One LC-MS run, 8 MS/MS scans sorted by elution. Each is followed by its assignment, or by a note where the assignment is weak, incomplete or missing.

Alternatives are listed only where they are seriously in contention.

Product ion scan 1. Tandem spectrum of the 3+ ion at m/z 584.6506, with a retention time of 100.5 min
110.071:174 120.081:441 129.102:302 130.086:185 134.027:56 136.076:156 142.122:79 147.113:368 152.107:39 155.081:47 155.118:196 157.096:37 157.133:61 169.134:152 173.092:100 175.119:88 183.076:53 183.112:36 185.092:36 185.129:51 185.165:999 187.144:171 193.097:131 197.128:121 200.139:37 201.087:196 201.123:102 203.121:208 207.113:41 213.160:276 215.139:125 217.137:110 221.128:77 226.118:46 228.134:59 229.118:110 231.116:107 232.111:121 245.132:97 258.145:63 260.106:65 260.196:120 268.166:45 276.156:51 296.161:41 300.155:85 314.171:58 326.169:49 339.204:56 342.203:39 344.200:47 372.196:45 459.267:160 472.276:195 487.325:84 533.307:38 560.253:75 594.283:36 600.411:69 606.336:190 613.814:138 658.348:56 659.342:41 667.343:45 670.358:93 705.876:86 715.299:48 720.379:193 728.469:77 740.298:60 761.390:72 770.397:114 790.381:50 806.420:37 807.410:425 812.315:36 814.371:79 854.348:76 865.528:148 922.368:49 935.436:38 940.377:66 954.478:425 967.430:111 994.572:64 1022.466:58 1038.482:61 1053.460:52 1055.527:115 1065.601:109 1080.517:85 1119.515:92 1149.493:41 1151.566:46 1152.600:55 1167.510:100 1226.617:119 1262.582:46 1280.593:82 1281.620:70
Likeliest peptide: not identified

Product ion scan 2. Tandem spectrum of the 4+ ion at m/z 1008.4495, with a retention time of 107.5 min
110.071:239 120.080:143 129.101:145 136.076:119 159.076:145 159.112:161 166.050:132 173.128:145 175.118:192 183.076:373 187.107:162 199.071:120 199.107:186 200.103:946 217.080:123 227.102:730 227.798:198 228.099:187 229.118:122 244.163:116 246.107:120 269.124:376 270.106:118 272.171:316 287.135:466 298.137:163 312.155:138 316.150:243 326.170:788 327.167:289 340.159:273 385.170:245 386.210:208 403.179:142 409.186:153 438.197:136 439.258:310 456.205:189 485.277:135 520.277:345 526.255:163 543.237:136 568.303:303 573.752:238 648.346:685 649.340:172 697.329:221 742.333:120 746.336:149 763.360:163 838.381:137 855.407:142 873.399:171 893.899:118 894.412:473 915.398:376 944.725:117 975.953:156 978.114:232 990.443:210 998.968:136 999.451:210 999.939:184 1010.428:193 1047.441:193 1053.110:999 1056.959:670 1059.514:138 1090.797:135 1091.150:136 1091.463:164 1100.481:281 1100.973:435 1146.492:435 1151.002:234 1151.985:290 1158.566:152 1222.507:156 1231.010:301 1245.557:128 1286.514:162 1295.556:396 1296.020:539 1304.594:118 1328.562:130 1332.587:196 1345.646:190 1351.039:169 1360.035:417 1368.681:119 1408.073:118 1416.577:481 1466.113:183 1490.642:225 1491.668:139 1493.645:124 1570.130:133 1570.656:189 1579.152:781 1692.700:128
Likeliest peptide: AQSASVESIPEVLEEC(+57.02)TSPADHSDSASVHDMDYVNPR via the M+1 peak (very high, 99%)
Fragment annotation: 110.071 = immonium H, 136.076 = immonium Y, 159.076 = internal SA, 159.112 = internal SV-CO, 175.118 = y1, 183.076 = b2-NH3, 187.107 = internal SV, 199.071 = internal ES-H2O, 199.107 = internal PE-CO, 200.103 = b2, 217.080 = internal ES, 227.102 = internal PE, 229.118 = internal VE, 246.107 = internal SAS, 269.124 = b3-H2O, 270.106 = b3-NH3, 272.171 = y2, 287.135 = b3, 298.137 = internal SVE-H2O, 316.150 = internal SVE, 326.170 = internal PEV, 340.159 = b4-H2O, 386.210 = y3, 403.179 = internal SVES, 485.277 = y4, 526.255 = b6-H2O, 573.752 = y9++, 648.346 = y5, 742.333 = b8-H2O, 746.336 = y6-NH3, 763.360 = y6, 855.407 = b9-H2O, 894.412 = y7, 915.398 = y16++, 944.725 = y25+++, 1053.110 = y28+++, 1056.959 = y19++, 1090.797 = y29+++, 1091.463 = y20-H2O++, 1100.481 = y20++, 1146.492 = y9, 1151.002 = y21++, 1222.507 = y22-NH3++, 1231.010 = y22++, 1245.557 = y10, 1286.514 = y23-H2O++, 1295.556 = y23++, 1332.587 = y11, 1351.039 = y24-H2O++, 1360.035 = y24++, 1408.073 = y25-NH3++, 1416.577 = y25++, 1466.113 = y26++, 1490.642 = y13, 1570.130 = y28-H2O++, 1570.656 = y28-NH3++, 1579.152 = y28++, 1692.700 = y15

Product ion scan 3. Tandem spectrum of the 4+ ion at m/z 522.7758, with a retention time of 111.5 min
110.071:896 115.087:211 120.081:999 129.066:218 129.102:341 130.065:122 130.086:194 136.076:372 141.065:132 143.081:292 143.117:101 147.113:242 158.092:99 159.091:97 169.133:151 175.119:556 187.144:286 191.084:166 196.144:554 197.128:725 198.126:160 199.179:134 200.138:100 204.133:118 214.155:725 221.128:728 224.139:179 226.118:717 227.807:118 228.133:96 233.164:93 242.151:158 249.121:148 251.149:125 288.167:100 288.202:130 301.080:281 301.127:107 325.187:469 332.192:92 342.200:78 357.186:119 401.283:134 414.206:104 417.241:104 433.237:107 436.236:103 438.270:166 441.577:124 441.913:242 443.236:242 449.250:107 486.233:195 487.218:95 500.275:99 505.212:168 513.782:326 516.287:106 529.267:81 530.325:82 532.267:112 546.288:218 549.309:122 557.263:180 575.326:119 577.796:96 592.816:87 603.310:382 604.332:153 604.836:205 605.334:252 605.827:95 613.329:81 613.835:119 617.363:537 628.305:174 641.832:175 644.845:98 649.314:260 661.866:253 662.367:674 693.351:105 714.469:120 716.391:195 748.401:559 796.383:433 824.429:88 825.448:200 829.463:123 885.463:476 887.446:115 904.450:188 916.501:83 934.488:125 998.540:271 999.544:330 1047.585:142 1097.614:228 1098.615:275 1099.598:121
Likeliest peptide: REAEAAIYHLQLFEELR (very high, 99%)
Fragment annotation: 110.071 = immonium H, 120.081 = immonium F, 136.076 = immonium Y, 158.092 = y1-NH3, 175.119 = y1, 288.202 = y2, 357.186 = b3, 417.241 = y3, 486.233 = b4, 529.267 = y4-NH3, 546.288 = y4, 557.263 = b5, 577.796 = b10++, 592.816 = y9++, 628.305 = b6, 641.832 = b11++, 693.351 = y5, 904.450 = b8, 916.501 = y7-H2O, 934.488 = y7, 1047.585 = y8

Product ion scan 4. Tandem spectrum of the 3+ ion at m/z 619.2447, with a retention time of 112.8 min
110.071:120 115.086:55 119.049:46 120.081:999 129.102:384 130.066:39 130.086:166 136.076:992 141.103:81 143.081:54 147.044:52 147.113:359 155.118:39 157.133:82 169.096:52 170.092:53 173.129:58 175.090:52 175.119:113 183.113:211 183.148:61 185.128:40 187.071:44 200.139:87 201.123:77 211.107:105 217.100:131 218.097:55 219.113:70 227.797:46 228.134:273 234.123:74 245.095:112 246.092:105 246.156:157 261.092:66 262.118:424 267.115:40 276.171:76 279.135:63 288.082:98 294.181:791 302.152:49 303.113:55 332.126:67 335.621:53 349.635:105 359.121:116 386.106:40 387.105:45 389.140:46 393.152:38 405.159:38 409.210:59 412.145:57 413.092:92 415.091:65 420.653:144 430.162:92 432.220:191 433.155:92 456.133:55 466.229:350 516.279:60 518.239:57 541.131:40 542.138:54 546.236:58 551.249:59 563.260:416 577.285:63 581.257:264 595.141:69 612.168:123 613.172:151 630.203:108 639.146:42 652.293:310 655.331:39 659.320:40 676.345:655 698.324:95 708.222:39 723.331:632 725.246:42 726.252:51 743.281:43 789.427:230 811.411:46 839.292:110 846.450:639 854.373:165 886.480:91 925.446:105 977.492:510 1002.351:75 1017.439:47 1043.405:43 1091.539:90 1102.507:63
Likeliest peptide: LNMEAINYMAADGDFK and an iron(III) ion in place of three protons (+52.911 Da), position not fixed by the fragments (high, 90%)
Fragment annotation: 115.086 = internal AA-CO, 120.081 = immonium F, 129.102 = y1-H2O, 130.086 = y1-NH3, 136.076 = immonium Y, 143.081 = internal AA, 147.113 = y1, 157.133 = internal AI-CO, 185.128 = internal AI, 187.071 = internal AD, 200.139 = a2, 211.107 = b2-NH3, 218.097 = internal NM-CO, 228.134 = b2, 246.092 = internal NM, 276.171 = y2-H2O, 288.082 = internal DGD, 294.181 = y2, 359.121 = internal ADGD, 409.210 = y3, 466.229 = y4, 541.131 = b4, 581.257 = y5, 595.141 = b5-NH3, 612.168 = b5, 652.293 = y6, 708.222 = b6-NH3, 723.331 = y7, 725.246 = b6, 839.292 = b7, 854.373 = y8, 1002.351 = b8, 1017.439 = y9

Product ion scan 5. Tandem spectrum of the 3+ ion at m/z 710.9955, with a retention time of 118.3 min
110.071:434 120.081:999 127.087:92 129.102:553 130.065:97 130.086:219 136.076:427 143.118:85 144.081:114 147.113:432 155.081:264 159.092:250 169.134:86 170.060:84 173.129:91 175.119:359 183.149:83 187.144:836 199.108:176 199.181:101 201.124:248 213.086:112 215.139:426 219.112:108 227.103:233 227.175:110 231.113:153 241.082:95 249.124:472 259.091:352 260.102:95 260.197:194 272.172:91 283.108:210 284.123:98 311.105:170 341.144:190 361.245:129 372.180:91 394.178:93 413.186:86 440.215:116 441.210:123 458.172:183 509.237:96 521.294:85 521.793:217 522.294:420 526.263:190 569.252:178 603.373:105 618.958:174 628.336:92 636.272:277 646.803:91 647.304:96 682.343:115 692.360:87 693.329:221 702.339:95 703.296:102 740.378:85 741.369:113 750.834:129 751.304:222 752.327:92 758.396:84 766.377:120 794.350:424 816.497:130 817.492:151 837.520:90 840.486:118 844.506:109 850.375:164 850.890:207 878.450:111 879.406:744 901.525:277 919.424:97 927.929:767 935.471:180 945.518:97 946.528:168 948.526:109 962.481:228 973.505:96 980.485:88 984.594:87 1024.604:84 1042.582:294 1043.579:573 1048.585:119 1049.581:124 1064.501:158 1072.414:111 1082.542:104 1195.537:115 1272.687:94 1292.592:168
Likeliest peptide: EFPGLSDVTIAEVDC(+57.02)TAER and a sodium ion in place of a proton (+21.982 Da), position not fixed by the fragments (high, 90%)
Fragment annotation: 120.081 = immonium F, 175.119 = y1, 249.124 = a2, 413.186 = b4-H2O, 526.263 = b5-H2O, 618.958 = y17+++, 636.272 = y5, 693.329 = y12++, 750.834 = y13++, 751.304 = y6, 794.350 = y14++, 850.375 = y7, 850.890 = y15++, 879.406 = y16++, 919.424 = y17-NH3++, 927.929 = y17++

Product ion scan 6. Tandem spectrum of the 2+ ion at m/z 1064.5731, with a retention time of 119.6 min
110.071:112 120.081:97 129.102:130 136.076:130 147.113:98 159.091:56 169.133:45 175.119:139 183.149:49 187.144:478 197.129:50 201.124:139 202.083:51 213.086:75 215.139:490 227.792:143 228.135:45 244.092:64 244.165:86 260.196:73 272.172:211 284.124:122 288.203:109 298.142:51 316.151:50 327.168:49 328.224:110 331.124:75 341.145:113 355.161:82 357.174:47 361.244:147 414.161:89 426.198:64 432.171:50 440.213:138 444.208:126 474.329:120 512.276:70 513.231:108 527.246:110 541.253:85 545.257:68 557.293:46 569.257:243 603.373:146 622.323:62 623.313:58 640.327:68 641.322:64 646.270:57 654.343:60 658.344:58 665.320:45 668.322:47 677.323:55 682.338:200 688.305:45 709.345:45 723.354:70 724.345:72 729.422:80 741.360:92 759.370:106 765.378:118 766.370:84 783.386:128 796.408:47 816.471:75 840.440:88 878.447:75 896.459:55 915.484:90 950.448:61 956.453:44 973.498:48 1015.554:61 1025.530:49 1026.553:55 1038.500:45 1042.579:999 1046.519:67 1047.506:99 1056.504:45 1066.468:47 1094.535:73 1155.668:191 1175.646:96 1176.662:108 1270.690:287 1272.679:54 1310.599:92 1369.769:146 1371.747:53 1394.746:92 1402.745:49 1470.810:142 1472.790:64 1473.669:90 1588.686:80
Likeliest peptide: TILSN(+0.98)QTVDIPENVEITLK (low, 60%) or TILSNQ(+0.98)TVDIPENVEITLK (very low, 35%)
The fragments leave the site open.
Fragment annotation, assuming the first: 129.102 = y1-H2O, 147.113 = y1, 187.144 = a2, 197.129 = b2-H2O, 215.139 = b2, 260.196 = y2, 298.142 = internal LSN(+0.98)-H2O, 316.151 = internal LSN(+0.98), 328.224 = b3, 331.124 = internal SN(+0.98)Q, 341.145 = internal PEN, 361.244 = y3, 432.171 = internal SN(+0.98)QT, 440.213 = internal PENV, 444.208 = internal LSN(+0.98)Q, 474.329 = y4, 512.276 = b5-H2O, 569.257 = internal PENVE, 603.373 = y5, 640.327 = b6-H2O, 641.322 = b6-NH3, 658.344 = b6, 682.338 = internal PENVEI, 816.471 = y7, 840.440 = b8-H2O, 956.453 = b9-NH3, 973.498 = b9, 1042.579 = y9, 1155.668 = y10, 1270.690 = y11, 1369.769 = y12, 1470.810 = y13

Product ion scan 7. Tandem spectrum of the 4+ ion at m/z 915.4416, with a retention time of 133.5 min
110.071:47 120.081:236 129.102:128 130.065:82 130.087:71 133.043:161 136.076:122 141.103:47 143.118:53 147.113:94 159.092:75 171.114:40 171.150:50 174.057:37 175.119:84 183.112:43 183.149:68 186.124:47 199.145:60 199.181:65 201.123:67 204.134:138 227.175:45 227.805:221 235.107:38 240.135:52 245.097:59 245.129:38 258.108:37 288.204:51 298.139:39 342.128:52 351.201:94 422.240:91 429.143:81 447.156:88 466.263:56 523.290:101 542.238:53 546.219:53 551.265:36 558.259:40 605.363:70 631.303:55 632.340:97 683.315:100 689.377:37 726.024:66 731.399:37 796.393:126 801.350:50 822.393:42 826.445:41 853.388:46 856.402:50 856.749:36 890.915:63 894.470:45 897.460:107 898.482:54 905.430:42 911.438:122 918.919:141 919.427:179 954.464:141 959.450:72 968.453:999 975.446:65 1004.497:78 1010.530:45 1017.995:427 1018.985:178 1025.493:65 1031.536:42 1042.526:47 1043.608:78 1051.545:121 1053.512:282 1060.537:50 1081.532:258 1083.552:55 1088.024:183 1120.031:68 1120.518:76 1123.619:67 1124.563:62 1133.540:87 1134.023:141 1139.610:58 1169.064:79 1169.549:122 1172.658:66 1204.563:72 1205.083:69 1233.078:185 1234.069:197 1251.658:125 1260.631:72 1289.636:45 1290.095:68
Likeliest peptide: ILSFIDHIAGDEDHTDGVVAC(+57.02)AAGLIGDLC(+57.02)TAFGK (very high, 99%)
Fragment annotation: 110.071 = immonium H, 120.081 = immonium F, 129.102 = y1-H2O, 130.087 = y1-NH3, 133.043 = immonium C(cam), 143.118 = internal VA-CO, 147.113 = y1, 171.114 = internal VA, 171.150 = internal VV-CO, 183.112 = internal LS-H2O, 186.124 = y2-H2O, 199.145 = internal VV, 199.181 = a2, 201.123 = internal LS, 204.134 = y2, 227.175 = b2, 235.107 = internal SF, 351.201 = y3, 422.240 = y4, 523.290 = y5, 683.315 = y6, 689.377 = b6, 796.393 = y7, 822.393 = b24+++, 826.445 = b7, 911.438 = y8, 918.919 = b17++, 919.427 = b17++ 13C, 959.450 = b18-H2O++, 968.453 = y9, 1017.995 = b19++, 1053.512 = b20++, 1081.532 = y10, 1133.540 = b21++, 1169.064 = b22++, 1204.563 = b23++, 1233.078 = b24++, 1251.658 = y12, 1289.636 = b25++

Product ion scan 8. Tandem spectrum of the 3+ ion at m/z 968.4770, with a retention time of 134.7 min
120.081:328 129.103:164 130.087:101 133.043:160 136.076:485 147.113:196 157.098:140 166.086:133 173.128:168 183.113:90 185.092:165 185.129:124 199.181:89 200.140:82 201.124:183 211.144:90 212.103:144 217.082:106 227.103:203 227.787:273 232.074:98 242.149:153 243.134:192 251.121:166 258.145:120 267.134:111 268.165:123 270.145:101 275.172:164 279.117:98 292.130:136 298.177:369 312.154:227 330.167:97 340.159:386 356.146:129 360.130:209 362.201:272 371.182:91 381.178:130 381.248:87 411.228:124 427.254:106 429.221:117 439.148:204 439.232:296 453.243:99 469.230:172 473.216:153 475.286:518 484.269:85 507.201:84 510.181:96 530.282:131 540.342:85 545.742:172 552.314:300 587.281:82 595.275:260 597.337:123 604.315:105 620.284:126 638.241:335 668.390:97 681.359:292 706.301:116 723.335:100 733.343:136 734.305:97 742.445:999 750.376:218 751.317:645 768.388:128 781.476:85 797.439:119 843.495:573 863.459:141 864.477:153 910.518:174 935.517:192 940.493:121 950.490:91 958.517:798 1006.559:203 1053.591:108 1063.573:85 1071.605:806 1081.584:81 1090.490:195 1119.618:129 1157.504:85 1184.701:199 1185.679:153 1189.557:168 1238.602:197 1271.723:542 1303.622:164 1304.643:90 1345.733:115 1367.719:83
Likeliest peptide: SPLMSEFQSQISSNPELAAIFESIQK + a sodium ion in place of a proton (+21.982 Da) (site open) (low, 40%)
Fragment annotation: 120.081 = immonium F, 129.103 = y1-H2O, 130.087 = y1-NH3, 147.113 = y1, 157.098 = a2, 185.092 = b2, 258.145 = y2-NH3, 275.172 = y2, 298.177 = b3, 429.221 = b4, 475.286 = y4, 864.477 = y7, 935.517 = y8, 1006.559 = y9, 1303.622 = y23++, 1367.719 = y12

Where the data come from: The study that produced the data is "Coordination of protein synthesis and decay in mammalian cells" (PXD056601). The origin of the sample is Mus musculus. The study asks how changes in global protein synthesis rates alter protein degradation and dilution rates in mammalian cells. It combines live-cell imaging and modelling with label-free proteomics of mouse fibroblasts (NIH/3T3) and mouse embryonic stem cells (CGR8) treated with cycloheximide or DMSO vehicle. FASP digestion (TCEP reduction, iodoacetamide alkylation, trypsin/LysC), C18 StageTip desalting; nanoLC on 50 cm C18 column, 150 min gradient, Orbitrap Exploris 480, data-dependent HCD acquisition, label-free quantification. Proteolytic enzyme: trypsin. These are HCD spectra acquired on Orbitrap Exploris 480.